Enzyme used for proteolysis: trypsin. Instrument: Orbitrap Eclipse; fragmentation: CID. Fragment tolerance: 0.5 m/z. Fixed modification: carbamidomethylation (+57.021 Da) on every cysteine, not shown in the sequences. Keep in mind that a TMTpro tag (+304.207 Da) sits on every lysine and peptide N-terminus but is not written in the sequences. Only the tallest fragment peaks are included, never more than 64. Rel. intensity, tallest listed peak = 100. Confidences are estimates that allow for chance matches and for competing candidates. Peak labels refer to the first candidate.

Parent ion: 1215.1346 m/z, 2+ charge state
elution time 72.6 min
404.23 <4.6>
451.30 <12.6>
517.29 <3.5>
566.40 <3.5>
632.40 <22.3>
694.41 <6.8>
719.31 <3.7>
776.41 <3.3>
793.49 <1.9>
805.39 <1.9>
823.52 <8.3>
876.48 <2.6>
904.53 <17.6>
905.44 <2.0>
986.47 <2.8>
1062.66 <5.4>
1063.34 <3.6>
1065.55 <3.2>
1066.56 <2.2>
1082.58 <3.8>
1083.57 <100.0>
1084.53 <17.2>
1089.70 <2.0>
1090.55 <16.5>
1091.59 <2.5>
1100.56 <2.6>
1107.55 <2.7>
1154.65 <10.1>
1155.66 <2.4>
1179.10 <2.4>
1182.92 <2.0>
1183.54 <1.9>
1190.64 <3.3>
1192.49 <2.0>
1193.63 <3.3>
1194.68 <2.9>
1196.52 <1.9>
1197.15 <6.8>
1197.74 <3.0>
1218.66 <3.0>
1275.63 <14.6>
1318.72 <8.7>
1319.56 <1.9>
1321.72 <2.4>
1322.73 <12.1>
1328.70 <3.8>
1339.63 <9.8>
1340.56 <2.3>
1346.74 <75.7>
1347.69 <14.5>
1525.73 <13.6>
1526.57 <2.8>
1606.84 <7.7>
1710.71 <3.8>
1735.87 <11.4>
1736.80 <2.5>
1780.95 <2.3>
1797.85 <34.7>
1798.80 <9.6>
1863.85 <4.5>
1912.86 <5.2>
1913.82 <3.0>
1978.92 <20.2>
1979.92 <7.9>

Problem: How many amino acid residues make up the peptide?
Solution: Its length is 16 residues.

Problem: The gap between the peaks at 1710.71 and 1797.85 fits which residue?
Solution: The residue matching the gap of 87.14 is serine (S), residue mass 87.03.

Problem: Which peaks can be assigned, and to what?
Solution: 451.30 -> y1 +K, 566.40 -> y2 +D, 694.41 -> y3 +Q, 823.52 -> y4 +E, 986.47 -> y5 +Y, 1083.57 -> y6 +P, 1154.65 -> y7 +A, 1339.63 -> y9 +QG, 1525.73 -> y10 +W, 1710.71 -> y12 +GQ, 1797.85 -> y13 +S, 1912.86 -> y14 +D, 404.23 -> b1 +V, 517.29 -> b2 +L, 632.40 -> b3 +D, 719.31 -> b4 +S, 776.41 -> b5 +G, 904.53 -> b6 +Q, 1090.55 -> b7 +W, 1218.66 -> b8 +Q, 1275.63 -> b9 +G, 1346.74 -> b10 +A, 1606.84 -> b12 +PY, 1735.87 -> b13 +E, 1863.85 -> b14 +Q, 1978.92 -> b15 +D, 805.39 -> y4-H2O, 1065.55 -> y6-H2O, 1193.63 -> y8-H2O, 1321.72 -> y9-H2O, 1322.73 -> y9-NH3, 1780.95 -> y13-NH3, 1328.70 -> b10-H2O, 876.48 -> a6, 1062.66 -> a7, 1190.64 -> a8, 1318.72 -> a10, 905.44 -> b6 M+1, 1084.53 -> y6 M+1, 1091.59 -> b7 M+1, 1155.66 -> y7 M+1, 1340.56 -> y9 M+1, 1347.69 -> b10 M+1, 1526.57 -> y10 M+1, 1736.80 -> b13 M+1, 1798.80 -> y13 M+1, 1913.82 -> y14 M+1, 1979.92 -> b15 M+1

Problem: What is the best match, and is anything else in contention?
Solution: VLDSGQWQGAPYEQDK
Est. probability: 99%

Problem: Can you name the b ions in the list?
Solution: b1, b2, b3, b4, b5, b6, b7, b8, b9, b10, b12, b13, b14 and b15.

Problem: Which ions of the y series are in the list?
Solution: y1, y2, y3, y4, y5, y6, y7, y9, y10, y12, y13 and y14.